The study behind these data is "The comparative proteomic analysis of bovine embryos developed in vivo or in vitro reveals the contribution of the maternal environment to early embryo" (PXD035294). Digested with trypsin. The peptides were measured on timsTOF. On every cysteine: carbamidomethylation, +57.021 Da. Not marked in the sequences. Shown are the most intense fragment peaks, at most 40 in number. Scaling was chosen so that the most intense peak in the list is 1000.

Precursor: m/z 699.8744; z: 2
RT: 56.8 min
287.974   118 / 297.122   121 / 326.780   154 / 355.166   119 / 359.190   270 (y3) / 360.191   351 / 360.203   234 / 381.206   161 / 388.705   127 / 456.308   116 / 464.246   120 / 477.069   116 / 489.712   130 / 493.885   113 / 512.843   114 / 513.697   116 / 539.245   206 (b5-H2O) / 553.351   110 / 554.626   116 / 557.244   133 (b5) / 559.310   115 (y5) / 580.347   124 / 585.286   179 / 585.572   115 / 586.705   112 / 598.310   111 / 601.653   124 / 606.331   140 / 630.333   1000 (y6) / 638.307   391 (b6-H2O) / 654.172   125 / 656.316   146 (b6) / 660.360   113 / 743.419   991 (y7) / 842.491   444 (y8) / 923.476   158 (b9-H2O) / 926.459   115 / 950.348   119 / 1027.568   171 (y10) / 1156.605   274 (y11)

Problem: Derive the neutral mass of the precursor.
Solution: Computed: 1397.734 Da. Method: (m/z − 1.00728) × 2.

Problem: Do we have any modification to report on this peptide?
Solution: None to report.

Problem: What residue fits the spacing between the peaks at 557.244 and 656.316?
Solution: The interval measures 99.072 and matches valine (V), residue mass 99.068.

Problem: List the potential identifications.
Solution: {"ELEANVLATVPDK": "99%"}

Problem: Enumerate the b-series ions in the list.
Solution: b5 and b6.